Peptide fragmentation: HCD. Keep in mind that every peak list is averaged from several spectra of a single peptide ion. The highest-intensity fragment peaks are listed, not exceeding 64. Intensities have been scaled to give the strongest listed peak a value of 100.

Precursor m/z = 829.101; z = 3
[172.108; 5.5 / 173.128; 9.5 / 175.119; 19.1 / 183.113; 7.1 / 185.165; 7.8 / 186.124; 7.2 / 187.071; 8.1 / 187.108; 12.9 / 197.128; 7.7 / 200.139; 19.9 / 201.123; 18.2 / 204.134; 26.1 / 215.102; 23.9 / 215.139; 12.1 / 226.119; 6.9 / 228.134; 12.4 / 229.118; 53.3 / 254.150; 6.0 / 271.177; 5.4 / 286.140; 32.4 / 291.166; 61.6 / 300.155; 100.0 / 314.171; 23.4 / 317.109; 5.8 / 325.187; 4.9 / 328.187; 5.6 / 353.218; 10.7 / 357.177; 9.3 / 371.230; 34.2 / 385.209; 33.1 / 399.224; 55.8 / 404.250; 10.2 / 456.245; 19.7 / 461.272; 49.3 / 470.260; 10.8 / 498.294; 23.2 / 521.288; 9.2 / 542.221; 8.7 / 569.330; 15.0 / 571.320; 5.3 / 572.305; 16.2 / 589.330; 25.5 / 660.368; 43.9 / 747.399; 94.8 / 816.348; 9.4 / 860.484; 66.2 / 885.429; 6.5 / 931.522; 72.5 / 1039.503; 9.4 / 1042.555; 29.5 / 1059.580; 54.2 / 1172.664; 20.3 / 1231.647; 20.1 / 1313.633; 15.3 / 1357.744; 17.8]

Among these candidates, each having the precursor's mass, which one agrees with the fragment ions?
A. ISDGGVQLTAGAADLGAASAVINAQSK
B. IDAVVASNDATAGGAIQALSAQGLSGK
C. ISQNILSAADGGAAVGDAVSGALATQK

(B)
Ion matches (b and y): 3 for A, 19 for B and 1 for C.

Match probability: 99%
Peak labels:
y2 204.134
y3 291.166
y4 404.250
y5 461.272
y6 589.330
y7 660.368
y8 747.399
y9 860.484
y10 931.522
y11 1059.580
y12 1172.664
y15 1357.744
b2 229.118
b3 300.155
b4 399.224
b5 498.294
b6 569.330
b9 885.429
b15 1313.633
y2-H2O 186.124
y2-NH3 187.108
y6-H2O 571.320
y6-NH3 572.305
y11-NH3 1042.555
y11-H2O²⁺ 521.288
b11-H2O 1039.503
a2 201.123
a4 371.230
DA internal 187.071
DAV internal 286.140
SND internal 317.109
DAVV internal 385.209